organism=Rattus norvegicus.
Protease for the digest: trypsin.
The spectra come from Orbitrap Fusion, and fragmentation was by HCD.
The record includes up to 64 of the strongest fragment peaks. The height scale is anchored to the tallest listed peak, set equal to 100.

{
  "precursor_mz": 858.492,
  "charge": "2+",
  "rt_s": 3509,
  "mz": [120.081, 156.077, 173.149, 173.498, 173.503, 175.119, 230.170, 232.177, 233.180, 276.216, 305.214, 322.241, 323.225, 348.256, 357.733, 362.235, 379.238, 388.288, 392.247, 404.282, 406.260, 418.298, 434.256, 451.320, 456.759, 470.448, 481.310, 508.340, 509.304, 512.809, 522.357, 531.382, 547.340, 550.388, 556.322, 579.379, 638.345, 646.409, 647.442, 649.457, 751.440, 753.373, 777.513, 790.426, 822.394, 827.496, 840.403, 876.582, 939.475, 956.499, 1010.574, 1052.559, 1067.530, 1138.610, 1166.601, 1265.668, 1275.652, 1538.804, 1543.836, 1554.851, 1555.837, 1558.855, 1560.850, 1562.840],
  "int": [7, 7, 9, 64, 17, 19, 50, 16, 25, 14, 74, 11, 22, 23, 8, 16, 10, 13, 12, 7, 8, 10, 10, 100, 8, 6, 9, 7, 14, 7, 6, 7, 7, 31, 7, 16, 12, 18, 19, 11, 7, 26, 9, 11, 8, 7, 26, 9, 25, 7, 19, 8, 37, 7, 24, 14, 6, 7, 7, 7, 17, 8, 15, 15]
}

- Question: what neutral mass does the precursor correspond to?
  It comes to 1714.969 Da, via (m/z − 1.00728) × 2.

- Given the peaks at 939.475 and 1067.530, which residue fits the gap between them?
  A gap of 128.055 fits glutamine (Q), residue mass 128.059.

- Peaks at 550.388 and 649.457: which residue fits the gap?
  A gap of 99.069 fits valine (V), residue mass 99.068.

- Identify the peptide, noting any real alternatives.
  1. (tmtpro)-GFEDSVQVVK(tmtpro) (confidence 0.99)

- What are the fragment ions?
  120.081: immonium F; 305.214: intact tag; 362.235: b1; 451.320: y1; 481.310: a2; 509.304: b2; 550.388: y2; 638.345: b3; 649.457: y3; 753.373: b4; 777.513: y4; 822.394: b5-H2O; 840.403: b5; 876.582: y5; 939.475: b6; 1067.530: b7; 1138.610: a8; 1166.601: b8; 1265.668: b9